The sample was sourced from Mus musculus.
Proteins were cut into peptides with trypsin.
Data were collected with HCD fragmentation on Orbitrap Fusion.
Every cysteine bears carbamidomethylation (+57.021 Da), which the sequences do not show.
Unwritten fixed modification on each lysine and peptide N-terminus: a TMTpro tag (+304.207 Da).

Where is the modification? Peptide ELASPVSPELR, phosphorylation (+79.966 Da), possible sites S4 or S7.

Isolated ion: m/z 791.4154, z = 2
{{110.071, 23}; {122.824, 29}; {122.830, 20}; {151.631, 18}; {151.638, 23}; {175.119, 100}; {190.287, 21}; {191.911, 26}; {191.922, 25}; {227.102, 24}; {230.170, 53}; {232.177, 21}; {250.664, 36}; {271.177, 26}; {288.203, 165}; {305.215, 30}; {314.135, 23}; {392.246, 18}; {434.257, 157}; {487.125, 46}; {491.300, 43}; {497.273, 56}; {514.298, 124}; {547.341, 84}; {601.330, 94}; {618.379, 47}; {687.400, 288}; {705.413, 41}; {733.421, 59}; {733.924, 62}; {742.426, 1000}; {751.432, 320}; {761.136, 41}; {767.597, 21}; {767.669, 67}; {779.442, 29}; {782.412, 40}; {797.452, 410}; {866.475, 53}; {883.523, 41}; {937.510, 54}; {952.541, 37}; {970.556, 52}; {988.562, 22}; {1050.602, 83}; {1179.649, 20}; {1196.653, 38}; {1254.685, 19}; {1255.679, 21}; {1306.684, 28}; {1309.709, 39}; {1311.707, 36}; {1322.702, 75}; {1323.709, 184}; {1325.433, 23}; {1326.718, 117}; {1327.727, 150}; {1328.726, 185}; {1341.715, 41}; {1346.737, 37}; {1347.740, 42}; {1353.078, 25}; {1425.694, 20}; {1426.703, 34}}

The modification sits at S4, so the peptide is ELAS[+79.9663]PVSPELR. The fragment evidence, y5 at 601.330 and y7 at 797.452, agrees with S4 but not with S7.

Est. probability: 99%
Ion assignments:
mz,ion
175.119,y1
227.102,int. PE
271.177,y2-NH3
288.203,y2
305.215,tag ion
314.135,int. SPE
434.257,b1
497.273,y4-NH3
514.298,y4
547.341,b2
601.330,y5
618.379,b3
687.400,b4-H3PO4
742.426,precursor-H3PO4(2+)
779.442,y7-H2O
782.412,precursor-H2O(2+)
797.452,y7
866.475,y8-H3PO4
883.523,b6-H3PO4
937.510,y9-H3PO4
970.556,b7-H3PO4
1050.602,y10-H3PO4
1196.653,b9-H3PO4